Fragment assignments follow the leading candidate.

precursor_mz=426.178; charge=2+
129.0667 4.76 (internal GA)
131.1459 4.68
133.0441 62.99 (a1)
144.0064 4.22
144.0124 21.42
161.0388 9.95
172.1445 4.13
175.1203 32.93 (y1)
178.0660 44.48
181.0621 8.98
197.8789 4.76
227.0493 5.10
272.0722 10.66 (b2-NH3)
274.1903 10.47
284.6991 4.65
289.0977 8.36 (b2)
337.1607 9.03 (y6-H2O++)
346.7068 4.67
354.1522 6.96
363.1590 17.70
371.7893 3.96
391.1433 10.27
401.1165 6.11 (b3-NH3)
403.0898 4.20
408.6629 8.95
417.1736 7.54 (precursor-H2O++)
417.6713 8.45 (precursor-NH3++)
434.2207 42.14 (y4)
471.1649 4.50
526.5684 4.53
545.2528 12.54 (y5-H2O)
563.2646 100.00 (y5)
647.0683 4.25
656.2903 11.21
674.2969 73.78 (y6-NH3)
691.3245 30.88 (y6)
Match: C[Carbamidomethyl]QEMGAR
Chance of being right: 85%
Molecular formula: C31H54N12O12S2; Monoisotopic mass: 850.3426 Da; Matched intensity: 67%; Cleavages seen: 4 of 6; Precursor neutral mass: 850.341 Da; Order not fixed by the main ion series: M4-A6

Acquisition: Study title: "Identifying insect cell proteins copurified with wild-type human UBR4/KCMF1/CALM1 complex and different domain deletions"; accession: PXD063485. Sample origin: Trichoplusia ni. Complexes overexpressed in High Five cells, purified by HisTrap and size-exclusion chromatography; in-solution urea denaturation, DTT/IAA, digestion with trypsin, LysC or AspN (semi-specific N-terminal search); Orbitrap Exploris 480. Recorded for this sample: strain: High Five cells; material: purified recombinant human UBR4/KCMF1/CALM1 complex with copurified insect proteins; extract: HisTrap affinity and size-exclusion purification. Enzyme: trypsin. For these measurements the instrument was Orbitrap Exploris 480 and fragmentation was done by HCD.